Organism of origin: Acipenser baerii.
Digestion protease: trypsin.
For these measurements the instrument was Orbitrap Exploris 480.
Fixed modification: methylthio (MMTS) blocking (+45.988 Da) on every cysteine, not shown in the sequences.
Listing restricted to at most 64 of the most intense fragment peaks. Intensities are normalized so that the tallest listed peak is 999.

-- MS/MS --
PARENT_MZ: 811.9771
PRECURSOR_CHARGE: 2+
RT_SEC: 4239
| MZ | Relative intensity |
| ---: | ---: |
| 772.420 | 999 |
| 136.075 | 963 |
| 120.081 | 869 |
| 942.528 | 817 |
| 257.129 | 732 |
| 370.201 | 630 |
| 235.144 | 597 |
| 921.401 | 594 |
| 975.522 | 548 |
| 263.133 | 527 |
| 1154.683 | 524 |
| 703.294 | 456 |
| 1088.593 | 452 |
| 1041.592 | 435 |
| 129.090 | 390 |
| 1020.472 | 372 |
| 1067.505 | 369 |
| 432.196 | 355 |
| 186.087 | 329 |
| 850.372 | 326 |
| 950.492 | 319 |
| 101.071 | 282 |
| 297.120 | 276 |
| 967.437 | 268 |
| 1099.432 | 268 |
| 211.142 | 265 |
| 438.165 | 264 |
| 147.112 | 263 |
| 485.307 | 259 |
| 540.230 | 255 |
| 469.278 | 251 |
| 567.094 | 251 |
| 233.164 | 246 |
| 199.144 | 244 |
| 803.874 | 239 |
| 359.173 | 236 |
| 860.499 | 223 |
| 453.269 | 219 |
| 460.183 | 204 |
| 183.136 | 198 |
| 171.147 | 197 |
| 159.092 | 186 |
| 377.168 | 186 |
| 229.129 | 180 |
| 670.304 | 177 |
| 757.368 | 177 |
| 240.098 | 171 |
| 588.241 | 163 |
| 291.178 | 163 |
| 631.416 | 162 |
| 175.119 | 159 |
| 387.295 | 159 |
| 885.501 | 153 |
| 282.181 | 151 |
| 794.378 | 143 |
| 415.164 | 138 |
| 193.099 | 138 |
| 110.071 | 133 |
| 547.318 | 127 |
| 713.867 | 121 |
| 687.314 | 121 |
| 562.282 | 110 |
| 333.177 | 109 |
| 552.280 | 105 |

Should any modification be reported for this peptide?
The answer is no.

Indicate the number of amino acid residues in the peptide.
Length: 16 residues.

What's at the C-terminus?
K = lysine.

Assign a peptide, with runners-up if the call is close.
  NAALVLVGIPLETGQK | 99%

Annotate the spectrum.
147.112 -> y1, 562.282 -> y5, 772.420 -> y7, 885.501 -> y8, 942.528 -> y9, 1041.592 -> y10, 1154.683 -> y11, 186.087 -> b2, 257.129 -> b3, 370.201 -> b4, 469.278 -> b5, 240.098 -> b3-NH3, 229.129 -> a3, 453.269 -> IPLE internal, 101.071 -> Imm-Q
Looks chimeric with: QQGYQVAFYYDDK, charge 2, m/z 812.86; its peaks: 377.168 -> y3, 540.230 -> y4, 703.294 -> y5, 921.401 -> y7, 1020.472 -> y8